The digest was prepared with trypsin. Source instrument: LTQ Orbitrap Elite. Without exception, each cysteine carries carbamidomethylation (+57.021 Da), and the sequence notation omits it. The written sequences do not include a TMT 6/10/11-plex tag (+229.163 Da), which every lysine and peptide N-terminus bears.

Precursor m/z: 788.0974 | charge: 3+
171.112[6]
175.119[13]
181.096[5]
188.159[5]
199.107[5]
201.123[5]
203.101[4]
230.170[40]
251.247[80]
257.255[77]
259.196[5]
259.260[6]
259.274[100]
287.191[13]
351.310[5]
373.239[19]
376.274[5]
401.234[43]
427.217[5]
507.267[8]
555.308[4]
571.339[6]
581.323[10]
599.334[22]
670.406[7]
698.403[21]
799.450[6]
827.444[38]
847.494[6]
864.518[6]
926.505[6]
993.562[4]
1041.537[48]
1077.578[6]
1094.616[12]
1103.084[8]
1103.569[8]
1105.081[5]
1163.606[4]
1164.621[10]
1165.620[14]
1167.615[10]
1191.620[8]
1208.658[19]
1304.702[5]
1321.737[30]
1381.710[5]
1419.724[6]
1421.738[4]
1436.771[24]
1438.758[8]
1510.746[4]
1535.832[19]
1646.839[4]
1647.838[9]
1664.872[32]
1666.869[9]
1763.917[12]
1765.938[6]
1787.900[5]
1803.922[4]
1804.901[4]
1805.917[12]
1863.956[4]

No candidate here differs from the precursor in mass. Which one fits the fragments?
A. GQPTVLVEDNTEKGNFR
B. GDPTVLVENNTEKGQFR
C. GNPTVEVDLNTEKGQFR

The peptide is GNPTVEVDLNTEKGQFR (C). Totals of matched b and y ions: 2 for A, 7 for B and 17 for C.

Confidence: 0.99
Labelled peaks: internal-PT-CO 171.112; y1+ 175.119; internal-PT-H2O 181.096; internal-PT 199.107; internal-TV 201.123; intact tag 230.170; a1+ 259.196; b1+ 287.191; a2+ 373.239; b2+ 401.234; internal-PTVE 427.217; y4+ 507.267; a4+ 571.339; b4-H2O+ 581.323; b4+ 599.334; a5+ 670.406; b5+ 698.403; a6+ 799.450; b6+ 827.444; y5-NH3+ 847.494; y5+ 864.518; b7+ 926.505; y6+ 993.562; b8+ 1041.537; y7-NH3+ 1077.578; y7+ 1094.616; y8-NH3+ 1191.620; y8+ 1208.658; y9-NH3+ 1304.702; y9+ 1321.737; y10-NH3+ 1419.724; y10+ 1436.771; y11+ 1535.832; y12-NH3+ 1647.838; y12+ 1664.872